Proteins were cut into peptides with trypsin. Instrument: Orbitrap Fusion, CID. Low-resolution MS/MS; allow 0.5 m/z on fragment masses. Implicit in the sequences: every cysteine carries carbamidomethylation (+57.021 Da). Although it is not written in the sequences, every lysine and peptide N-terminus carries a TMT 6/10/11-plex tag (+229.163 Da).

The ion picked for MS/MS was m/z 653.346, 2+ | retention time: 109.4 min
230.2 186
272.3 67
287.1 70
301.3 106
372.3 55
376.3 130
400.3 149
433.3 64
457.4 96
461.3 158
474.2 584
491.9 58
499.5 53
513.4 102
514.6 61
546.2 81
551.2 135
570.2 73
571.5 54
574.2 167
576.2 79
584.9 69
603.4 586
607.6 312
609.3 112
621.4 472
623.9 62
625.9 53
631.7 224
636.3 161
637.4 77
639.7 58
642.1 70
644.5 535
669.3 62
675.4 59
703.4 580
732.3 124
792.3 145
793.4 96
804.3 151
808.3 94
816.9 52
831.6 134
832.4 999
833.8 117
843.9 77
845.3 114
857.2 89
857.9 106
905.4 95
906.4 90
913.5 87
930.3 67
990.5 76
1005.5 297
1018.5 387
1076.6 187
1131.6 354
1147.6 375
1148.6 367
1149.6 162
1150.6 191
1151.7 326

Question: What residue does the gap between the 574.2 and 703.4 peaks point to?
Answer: Gap: 129.2 | Match: glutamate (E) | Residue mass: 129.0

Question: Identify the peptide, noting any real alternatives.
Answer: ACIEEWLR, probability 0.99

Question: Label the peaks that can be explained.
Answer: y3 = 474.2, y4 = 603.4, y5 = 732.3, y6 = 845.3, y7 = 1005.5, b1 = 301.3, b2 = 461.3, b3 = 574.2, b4 = 703.4, b5 = 832.4, b6 = 1018.5, b7 = 1131.6, a2 = 433.3, a3 = 546.2, a4 = 675.4, a6 = 990.5, precursor-H2O²⁺ = 644.5

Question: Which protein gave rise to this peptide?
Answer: RING-type domain-containing protein (PAPYR_9085, A0ABQ8U980), residues 440 to 447.

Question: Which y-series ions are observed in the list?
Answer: y3, y4, y5, y6 and y7.